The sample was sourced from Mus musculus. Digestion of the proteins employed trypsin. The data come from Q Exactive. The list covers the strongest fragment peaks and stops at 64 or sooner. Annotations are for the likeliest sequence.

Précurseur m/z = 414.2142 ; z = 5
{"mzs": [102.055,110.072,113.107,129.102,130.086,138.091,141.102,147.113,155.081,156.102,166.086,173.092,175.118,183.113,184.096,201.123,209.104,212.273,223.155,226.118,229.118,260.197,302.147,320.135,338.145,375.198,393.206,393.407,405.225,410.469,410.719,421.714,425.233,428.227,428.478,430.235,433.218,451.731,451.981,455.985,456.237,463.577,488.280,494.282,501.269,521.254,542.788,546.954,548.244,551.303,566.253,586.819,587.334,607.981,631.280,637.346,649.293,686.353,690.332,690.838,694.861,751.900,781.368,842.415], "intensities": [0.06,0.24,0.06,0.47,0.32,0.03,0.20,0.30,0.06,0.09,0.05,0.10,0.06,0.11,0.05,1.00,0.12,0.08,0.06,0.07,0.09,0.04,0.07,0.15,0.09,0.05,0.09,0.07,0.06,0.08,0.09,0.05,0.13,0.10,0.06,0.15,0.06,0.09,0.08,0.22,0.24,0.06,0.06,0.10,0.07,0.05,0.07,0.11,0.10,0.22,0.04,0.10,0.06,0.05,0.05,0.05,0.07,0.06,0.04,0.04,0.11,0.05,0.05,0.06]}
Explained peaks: 147.113: y1 +K, 260.197: y2 +I, 430.235: y7 2+, 494.282: y8 2+ +K, 551.303: y9 2+ +N, 586.819: y10 2+ +A, 637.346: y11 2+ +T, 425.233: y11 3+, 694.861: y12 2+ +D, 463.577: y12 3+, 501.269: y13 3+ +I, 546.954: y14 3+ +H, 229.118: b2 +DL, 566.253: b5 +EAH, 129.102: y1-H2O, 130.086: y1-NH3, 542.788: y9-NH3 2+, 686.353: y12-NH3 2+, 548.244: b5-H2O, 201.123: a2, 155.081: int(TA-H2O), 173.092: int(TA), 209.104: int(AH), 320.135: int(EAH-H2O), 338.145: int(EAH), 428.227: int(ANKN), 102.055: immonium E, 110.072: immonium H
Possible sequences:
1. DLEAHIDTANKNREEAIK, confident, 99%
Mods: none; Calculated monoisotopic mass: 2066.0392 Da; Matched intensity: 62%; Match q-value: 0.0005; Taxon: Mus musculus; Observed mass: 2066.035 Da